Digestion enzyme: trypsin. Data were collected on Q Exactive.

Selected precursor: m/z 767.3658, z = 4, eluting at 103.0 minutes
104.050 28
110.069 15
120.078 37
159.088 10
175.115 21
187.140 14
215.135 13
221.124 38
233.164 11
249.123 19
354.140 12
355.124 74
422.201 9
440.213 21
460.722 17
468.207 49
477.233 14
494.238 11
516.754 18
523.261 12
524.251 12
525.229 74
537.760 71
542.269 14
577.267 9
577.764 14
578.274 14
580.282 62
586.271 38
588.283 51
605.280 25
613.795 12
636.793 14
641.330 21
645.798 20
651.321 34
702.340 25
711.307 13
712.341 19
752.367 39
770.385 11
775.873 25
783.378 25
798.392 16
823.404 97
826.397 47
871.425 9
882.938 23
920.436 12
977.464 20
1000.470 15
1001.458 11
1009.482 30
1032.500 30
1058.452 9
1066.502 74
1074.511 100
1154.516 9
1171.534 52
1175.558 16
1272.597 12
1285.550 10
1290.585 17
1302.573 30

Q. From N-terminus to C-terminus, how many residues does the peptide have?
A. Number of residues: 28.

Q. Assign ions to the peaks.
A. {"immonium H": 110.069, "immonium F": 120.078, "TF internal": 249.123, "y(8)(2+)": 460.722, "TFLD internal": 477.233, "y(4)": 494.238, "y(10)(2+)": 537.760, "b(5)": 542.269, "b(11)-18(2+)": 577.267, "b(11)(2+)": 586.271, "y(11)(2+)": 588.283, "y(12)-18(2+)": 636.793, "y(12)(2+)": 645.798, "y(13)(2+)": 702.340, "y(6)": 712.341, "b(7)-18": 752.367, "b(7)": 770.385, "y(14)(2+)": 775.873, "y(7)": 783.378, "y(15)(2+)": 826.397, "b(8)": 871.425, "y(16)(2+)": 882.938, "y(8)": 920.436, "y(9)": 977.464, "b(9)": 1000.470, "y(10)": 1074.511, "b(11)-17": 1154.516, "b(11)": 1171.534, "y(11)": 1175.558, "b(12)-17": 1285.550, "y(12)": 1290.585, "b(12)": 1302.573}

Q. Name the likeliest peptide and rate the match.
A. IGAYHVETENGMITFLDTPGHAAFTSMR
Posterior probability: 0.99

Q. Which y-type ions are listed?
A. y4, y6, y7, y8, y9, y10, y11, y12, y13, y14, y15 and y16.